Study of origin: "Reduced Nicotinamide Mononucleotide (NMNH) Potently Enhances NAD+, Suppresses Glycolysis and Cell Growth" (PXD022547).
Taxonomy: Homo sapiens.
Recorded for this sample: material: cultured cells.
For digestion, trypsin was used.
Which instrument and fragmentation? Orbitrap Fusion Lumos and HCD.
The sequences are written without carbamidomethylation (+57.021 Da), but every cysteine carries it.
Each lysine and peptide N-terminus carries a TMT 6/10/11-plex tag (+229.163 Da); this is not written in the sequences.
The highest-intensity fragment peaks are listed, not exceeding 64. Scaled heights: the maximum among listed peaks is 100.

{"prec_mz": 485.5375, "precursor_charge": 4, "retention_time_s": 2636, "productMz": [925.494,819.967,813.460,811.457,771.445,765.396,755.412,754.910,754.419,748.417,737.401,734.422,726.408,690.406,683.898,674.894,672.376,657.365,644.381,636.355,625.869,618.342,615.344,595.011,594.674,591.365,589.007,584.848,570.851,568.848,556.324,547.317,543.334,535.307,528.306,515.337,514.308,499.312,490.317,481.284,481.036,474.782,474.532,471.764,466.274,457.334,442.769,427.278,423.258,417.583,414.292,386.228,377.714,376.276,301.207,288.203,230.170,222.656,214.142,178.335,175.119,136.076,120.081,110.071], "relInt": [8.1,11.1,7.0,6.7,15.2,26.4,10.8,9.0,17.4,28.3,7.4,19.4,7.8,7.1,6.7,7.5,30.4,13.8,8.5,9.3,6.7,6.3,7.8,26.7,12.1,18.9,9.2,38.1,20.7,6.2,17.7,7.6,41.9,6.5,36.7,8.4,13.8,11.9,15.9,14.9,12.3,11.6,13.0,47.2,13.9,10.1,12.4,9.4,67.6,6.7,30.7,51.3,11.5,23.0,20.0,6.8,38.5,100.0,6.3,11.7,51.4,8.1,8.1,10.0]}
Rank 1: ALEENRLIPTELRR (firm)
Chemical formula: C81[13C]4H148N25[15N]O25
Monoisotopic mass: 1938.1213 Da
Precursor error: -0.2 ppm
Bond coverage: 10 of 13
Organism: Homo sapiens
Measured neutral mass: 1938.121 Da
Fragment assignments: 175.119 [y1], 214.142 [y3-NH3++], 222.656 [y3++], 230.170 [intact tag], 301.207 [b1], 377.714 [y6-NH3++], 386.228 [y6++], 414.292 [b2], 423.258 [y10+++], 427.278 [y3-NH3], 442.769 [y7++], 466.274 [y11+++], 471.764 [b6++], 481.036 [precursor-H2O++++], 481.284 [precursor-NH3++++], 499.312 [y8++], 515.337 [a3], 528.306 [b7++], 543.334 [b3], 556.324 [y4-NH3], 568.848 [y9-NH3++], 584.848 [b8++], 589.007 [b13+++], 625.869 [y10-NH3++], 644.381 [a4], 657.365 [y5-NH3], 672.376 [b4], 674.894 [b10-H2O++], 683.898 [b10++], 748.417 [b11++], 754.419 [y6-NH3], 754.910 [y12-NH3++], 755.412 [y12-NH3++ isotope], 771.445 [y6], 811.457 [y13-NH3++], 819.967 [y13++], 925.494 [b6-NH3]
Probable co-eluting peptide: FSATEVTNK [z=3] - 376.276 [y1], 490.317 [y2], 535.307 [b3], 591.365 [y3], 636.355 [b4], 765.396 [b5]